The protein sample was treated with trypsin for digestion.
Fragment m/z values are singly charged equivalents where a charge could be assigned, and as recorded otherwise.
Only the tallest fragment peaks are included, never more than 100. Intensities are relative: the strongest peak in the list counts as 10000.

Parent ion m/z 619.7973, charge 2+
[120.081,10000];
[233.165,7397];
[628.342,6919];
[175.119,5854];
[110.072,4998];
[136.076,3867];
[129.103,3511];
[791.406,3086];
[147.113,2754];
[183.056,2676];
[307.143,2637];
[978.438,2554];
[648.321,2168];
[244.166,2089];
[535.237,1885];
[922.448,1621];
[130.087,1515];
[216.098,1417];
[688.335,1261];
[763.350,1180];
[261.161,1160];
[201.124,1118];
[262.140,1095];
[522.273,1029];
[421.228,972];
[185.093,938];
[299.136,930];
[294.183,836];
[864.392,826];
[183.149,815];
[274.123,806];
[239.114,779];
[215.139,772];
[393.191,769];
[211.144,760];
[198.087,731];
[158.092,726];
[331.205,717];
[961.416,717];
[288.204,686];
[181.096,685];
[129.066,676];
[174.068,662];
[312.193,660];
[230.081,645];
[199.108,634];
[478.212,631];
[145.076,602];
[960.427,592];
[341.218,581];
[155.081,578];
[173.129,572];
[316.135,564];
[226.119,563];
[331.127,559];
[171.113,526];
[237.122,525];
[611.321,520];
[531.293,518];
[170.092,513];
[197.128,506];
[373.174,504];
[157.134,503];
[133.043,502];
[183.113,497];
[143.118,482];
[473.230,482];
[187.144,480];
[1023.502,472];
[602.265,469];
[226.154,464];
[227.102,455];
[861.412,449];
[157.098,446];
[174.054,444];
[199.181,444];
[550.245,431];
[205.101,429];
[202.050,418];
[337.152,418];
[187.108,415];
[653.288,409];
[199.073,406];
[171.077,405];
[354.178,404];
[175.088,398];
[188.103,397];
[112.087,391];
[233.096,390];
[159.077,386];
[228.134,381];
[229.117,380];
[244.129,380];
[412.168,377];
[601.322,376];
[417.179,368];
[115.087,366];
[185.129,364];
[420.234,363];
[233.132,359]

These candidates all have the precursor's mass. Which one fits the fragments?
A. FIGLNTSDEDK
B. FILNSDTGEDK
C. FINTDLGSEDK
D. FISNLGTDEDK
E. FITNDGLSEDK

Option C, FINTDLGSEDK.

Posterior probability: 99%
Fragment matches:
120.081 imm F
129.103 y1-H2O
130.087 y1-NH3
147.113 y1
233.165 a2
244.129 y2-H2O
261.161 b2
262.140 y2
331.127 internal NTD
373.174 y3-H2O
478.212 y4
535.237 y5
648.321 y6
763.350 y7
864.392 y8
960.427 b9-NH3
961.416 y9-NH3
978.438 y9